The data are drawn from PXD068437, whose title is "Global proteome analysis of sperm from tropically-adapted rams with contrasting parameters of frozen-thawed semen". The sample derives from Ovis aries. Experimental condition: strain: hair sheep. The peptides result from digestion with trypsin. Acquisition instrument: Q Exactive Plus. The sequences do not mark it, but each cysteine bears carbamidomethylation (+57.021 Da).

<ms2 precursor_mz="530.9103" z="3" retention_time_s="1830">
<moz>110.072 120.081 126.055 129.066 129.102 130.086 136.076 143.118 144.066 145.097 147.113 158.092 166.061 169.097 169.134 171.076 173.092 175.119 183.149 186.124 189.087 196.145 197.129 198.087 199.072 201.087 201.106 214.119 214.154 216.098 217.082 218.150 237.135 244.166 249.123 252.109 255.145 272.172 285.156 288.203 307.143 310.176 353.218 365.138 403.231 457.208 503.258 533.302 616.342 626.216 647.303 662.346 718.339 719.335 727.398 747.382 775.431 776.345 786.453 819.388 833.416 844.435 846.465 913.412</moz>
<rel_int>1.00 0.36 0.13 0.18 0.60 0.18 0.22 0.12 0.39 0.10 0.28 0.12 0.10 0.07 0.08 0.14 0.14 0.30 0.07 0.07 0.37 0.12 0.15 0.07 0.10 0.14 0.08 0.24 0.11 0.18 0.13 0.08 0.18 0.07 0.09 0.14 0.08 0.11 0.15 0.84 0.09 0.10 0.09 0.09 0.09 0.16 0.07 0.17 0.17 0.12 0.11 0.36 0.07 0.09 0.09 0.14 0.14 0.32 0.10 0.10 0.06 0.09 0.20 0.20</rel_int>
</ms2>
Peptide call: DTNTFVHGNSDDIR (prob. 99%)
Modifications: none; Formula: C65H99N21O26; Precursor mass error: +1.3 ppm; Intensity explained: 33%; Bonds covered: 6 of 13; Neutral mass: 1589.709 Da; Residues the ladder does not order: D1-T2, N3-V6, H7-G8, N9-D11
Matched peaks: 175.119 y1, 288.203 y2, 403.231 y3, 719.335 y6, 913.412 y8, 457.208 y8++, 217.082 b2, 158.092 y1-NH3, 199.072 b2-H2O, 189.087 a2, 110.072 imm. H, 120.081 imm. F